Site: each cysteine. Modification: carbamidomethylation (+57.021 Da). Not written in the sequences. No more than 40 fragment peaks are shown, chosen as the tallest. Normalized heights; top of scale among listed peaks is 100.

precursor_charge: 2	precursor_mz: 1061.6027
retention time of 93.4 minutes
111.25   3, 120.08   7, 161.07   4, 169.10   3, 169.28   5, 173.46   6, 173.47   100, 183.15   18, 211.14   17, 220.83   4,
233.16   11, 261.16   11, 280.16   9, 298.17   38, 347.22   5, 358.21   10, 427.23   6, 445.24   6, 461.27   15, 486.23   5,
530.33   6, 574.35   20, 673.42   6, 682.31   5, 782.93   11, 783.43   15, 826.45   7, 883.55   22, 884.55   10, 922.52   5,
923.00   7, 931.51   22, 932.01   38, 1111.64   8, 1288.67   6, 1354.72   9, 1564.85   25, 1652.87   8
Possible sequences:
- FLPLSPINENNPLVINSIK (99%)
Mods: none; Molecular formula: C98H160N24O28; Share of listed intensity explained: 60%; Bond coverage: 11 of 18; Organism: Labeo rohita; Precursor neutral mass: 2121.191 Da
Annotation: 298.17 [int(PLS)] | 932.01 [y17 2+ iso1] | 1564.85 [y14] | 931.51 [y17 2+] | 883.55 [y8] | 574.35 [y5] | 783.43 [y14 2+ iso1] | 461.27 [y4] | 782.93 [y14 2+] | 261.16 [b2] | 233.16 [a2] | 358.21 [b3] | 1354.72 [y12] | 280.16 [int(PLS-H2O)] | 1111.64 [y10] | 923.00 [y17-NH3 2+] | 826.45 [y15 2+] | 120.08 [immonium F] | 673.42 [y6] | 922.52 [y17-H2O 2+] | 347.22 [y3] | 682.31 [int(PINENN)]

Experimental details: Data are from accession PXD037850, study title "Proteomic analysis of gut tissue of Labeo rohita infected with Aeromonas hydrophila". Species of origin: Labeo rohita. SDS lysis, FASP trypsin digestion, C18 tip cleanup; 1 ug peptides on Easy-nLC 1200 with Orbitrap Fusion, 120 min gradient, DDA, label-free quantification. Conditions of this sample: material: intestine tissue; treatment: vehicle (PBS injection); time: 48 hours post infection. The protease here was trypsin. Acquisition: HCD on Orbitrap Fusion.